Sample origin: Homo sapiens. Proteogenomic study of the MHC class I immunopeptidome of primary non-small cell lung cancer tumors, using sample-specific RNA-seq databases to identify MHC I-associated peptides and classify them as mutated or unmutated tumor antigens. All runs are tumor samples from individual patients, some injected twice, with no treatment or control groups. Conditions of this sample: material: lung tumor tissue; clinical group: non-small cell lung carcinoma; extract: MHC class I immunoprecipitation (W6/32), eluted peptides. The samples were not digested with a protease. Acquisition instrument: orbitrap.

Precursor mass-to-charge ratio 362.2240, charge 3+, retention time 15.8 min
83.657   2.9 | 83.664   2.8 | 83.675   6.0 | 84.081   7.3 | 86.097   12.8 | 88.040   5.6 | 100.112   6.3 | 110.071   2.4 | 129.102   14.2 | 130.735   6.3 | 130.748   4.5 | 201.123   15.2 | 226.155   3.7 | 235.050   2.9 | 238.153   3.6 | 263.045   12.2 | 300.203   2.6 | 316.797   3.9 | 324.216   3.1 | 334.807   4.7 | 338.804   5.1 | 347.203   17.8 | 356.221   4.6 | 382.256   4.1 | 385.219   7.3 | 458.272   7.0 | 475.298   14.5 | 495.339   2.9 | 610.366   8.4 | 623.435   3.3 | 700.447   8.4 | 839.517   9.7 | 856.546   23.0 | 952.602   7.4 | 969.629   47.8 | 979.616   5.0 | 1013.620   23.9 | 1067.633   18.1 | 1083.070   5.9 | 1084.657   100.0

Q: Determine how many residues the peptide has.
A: Residues: 9.

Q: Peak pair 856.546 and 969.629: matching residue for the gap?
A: The spacing comes out at 113.083. That corresponds to leucine or isoleucine (L/I), residue mass 113.084.

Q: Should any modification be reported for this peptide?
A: No, nothing to report.

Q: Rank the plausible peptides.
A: DLRPKKTRA
How sure: firm

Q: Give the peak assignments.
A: imm(K-NH3) (84.081), imm(L/I) (86.097), a1 (88.040), a2 (201.123), int(PK) (226.155), y4(2+) (238.153), y3 (347.203), prec-H2O(3+) (356.221), int(RPK) (382.256), b3 (385.219), y4-NH3 (458.272), y4 (475.298), int(LRPK) (495.339), b5 (610.366), y6 (700.447), y7 (856.546), y8-NH3 (952.602), y8 (969.629), prec (1084.657)

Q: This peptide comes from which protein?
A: Large ribosomal subunit protein uL29 (RPL35, P42766), residues 82 to 90.

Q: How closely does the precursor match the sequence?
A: The deviation from the calculated m/z of 362.2244 is -1.0 ppm.